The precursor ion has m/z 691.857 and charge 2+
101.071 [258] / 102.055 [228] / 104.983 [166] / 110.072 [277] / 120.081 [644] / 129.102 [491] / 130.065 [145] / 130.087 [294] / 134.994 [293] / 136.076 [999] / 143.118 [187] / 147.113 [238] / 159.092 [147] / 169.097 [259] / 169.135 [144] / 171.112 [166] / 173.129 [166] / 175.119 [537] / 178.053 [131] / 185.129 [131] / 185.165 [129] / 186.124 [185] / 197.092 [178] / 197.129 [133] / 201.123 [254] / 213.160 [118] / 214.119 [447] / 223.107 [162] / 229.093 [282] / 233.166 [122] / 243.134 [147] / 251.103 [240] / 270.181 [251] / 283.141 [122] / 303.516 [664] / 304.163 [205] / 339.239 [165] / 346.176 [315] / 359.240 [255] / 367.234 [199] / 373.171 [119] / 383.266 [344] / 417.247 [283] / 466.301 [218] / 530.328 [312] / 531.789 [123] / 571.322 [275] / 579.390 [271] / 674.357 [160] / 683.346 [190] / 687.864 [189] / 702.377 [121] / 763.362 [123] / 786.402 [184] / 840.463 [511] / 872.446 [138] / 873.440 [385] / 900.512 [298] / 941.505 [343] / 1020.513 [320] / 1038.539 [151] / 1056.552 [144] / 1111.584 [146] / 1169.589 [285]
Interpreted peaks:
ion	m/z
y(1)	175.119
y(2)	304.163
y(3)	417.247
y(4)	530.328
y(6)	840.463
y(7)	941.505
y(9)	1169.589
b(2)	214.119
y(8)-NH3	1038.539
b(2)-NH3	197.092
a(2)	186.124
precursor-NH3(2+)	683.346
immonium E	102.055
immonium F	120.081
immonium Y	136.076
Top hit: VNNNTFYLLER
Chance of being right: 99%
Formula: C62H95N17O19; Measured neutral mass: 1381.699 Da

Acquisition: The biological material was derived from Cohnella sp. A xanthan-degrading Cohnella sp. isolate from spoiled food thickener was grown on LB, glucose mineral medium or xanthan mineral medium. Culture supernatant secretomes (three biological replicates per medium) were compared by label-free proteomics to find xanthan-induced enzymes, leading to the xanthanase CspXan9 and its novel CBM66 xanthan-binding module. The sample: strain: 56 VKM B-36720; genome: JAZDQE000000000; material: culture supernatant (secretome); extract: in-gel tryptic digest. Protein digestion was performed with trypsin. Acquisition details: instrument Q Exactive HF, fragmentation HCD.